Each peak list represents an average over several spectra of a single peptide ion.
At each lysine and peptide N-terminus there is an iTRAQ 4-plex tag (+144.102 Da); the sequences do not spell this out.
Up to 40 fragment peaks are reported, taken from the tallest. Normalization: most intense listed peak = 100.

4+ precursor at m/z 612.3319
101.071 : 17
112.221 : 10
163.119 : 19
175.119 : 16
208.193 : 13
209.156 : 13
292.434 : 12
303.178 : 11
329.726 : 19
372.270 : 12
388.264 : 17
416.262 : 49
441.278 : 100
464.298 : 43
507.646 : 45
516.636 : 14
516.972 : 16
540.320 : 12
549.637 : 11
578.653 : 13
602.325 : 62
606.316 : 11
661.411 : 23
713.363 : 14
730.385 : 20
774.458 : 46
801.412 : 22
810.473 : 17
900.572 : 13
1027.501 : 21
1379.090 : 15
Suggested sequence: KLQLERPVS(ph)PEAQADLQR, probability 99%
Calculated monoisotopic mass: 2445.2985 Da; Share of listed intensity explained: 48%; Protein match: NHS-like protein 3 (Nhsl3, A2A7S8)
Annotation: 101.071 (imm(Q)); 175.119 (y1); 209.156 (b1(2+)); 303.178 (y2); 329.726 (b3(2+)); 416.262 (y3); 602.325 (y5); 661.411 (b9-H3PO4(2+)); 713.363 (y6-NH3); 730.385 (y6); 774.458 (b11-H3PO4(2+)); 801.412 (y7); 900.572 (b5); 1027.501 (y9)

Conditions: Species sampled: Mus musculus. Fragmentation | HCD.